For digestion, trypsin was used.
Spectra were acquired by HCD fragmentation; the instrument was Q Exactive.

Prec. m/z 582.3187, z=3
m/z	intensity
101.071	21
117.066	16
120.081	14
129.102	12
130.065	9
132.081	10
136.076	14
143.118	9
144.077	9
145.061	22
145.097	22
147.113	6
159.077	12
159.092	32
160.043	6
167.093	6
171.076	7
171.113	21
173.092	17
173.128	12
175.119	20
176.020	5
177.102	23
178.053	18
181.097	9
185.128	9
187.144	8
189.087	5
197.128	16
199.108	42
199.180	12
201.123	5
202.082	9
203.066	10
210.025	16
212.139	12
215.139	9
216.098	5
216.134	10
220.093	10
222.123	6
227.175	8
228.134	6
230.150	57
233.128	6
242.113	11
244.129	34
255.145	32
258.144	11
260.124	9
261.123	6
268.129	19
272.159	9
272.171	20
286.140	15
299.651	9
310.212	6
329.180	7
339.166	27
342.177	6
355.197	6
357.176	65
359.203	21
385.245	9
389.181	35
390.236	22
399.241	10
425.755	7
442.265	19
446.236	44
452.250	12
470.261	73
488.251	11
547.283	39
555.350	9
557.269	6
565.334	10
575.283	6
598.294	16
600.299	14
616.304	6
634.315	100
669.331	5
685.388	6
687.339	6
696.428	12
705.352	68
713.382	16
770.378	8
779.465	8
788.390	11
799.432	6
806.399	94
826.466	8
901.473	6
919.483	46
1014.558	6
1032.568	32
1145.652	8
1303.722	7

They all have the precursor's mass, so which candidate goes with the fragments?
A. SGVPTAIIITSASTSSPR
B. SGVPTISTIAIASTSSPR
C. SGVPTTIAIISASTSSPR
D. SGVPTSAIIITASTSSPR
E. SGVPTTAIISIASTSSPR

Option D. b and y ions with a match: 10 for A, 10 for B, 10 for C, 17 for D and 10 for E.

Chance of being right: 99%
Peak annotations: {"y1": 175.119, "y2": 272.171, "y3": 359.203, "y4": 446.236, "y5": 547.283, "y6": 634.315, "y7": 705.352, "y8": 806.399, "y9": 919.483, "y10": 1032.568, "y11": 1145.652, "y13": 1303.722, "b2": 145.061, "b3": 244.129, "b7": 600.299, "b8": 713.382, "b9": 826.466, "y2-NH3": 255.145, "y3-NH3": 342.177, "y6-H2O": 616.304, "y7-H2O": 687.339, "y8-H2O": 788.390, "y9-H2O": 901.473, "y10-H2O": 1014.558, "a2": 117.066, "a3": 216.134, "a8": 685.388, "int(TSA-H2O)": 242.113, "int(TSA)": 260.124, "int(PTS-H2O)": 268.129, "int(SAI)": 272.159, "int(PTS)": 286.140, "int(GVPT)": 355.197, "int(PTSA)": 357.176, "int(SAII)": 385.245, "int(PTSAI)": 470.261}